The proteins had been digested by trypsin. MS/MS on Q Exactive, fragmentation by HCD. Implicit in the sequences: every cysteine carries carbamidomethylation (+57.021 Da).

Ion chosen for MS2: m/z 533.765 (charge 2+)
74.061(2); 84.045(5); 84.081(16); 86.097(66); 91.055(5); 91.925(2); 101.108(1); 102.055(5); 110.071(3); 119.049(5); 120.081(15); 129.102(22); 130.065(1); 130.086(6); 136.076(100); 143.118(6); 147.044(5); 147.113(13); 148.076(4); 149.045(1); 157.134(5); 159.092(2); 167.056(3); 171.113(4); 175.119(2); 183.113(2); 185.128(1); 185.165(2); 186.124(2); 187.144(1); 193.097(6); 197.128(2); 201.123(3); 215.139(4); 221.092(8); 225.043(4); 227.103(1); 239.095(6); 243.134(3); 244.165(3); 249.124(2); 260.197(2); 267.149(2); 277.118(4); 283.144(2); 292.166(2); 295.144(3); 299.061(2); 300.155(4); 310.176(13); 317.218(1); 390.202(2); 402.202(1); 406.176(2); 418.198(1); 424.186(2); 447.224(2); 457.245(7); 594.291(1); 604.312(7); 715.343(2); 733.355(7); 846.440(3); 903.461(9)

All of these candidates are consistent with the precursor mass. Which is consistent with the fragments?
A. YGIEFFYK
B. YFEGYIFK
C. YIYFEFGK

The answer is A. The b and y ions that match come to 8 for A, 2 for B and 2 for C.

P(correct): 99%
Fragment matches: 147.11 y1, 310.18 y2, 457.25 y3, 604.31 y4, 733.36 y5, 846.44 y6, 903.46 y7, 221.09 b2, 129.10 y1-H2O, 130.09 y1-NH3, 292.17 y2-H2O, 715.34 y5-H2O, 193.10 a2, 143.12 internal GI-CO, 171.11 internal GI, 215.14 internal IE-CO, 243.13 internal IE, 249.12 internal EF-CO, 267.15 internal FF-CO, 277.12 internal EF, 295.14 internal FF, 300.16 internal GIE, 390.20 internal IEF, 406.18 internal EFF-H2O, 424.19 internal EFF, 447.22 internal GIEF, 84.05 immonium E-H2O, 84.08 immonium K-NH3, 86.10 immonium L/I, 101.11 immonium K, 102.06 immonium E, 120.08 immonium F, 136.08 immonium Y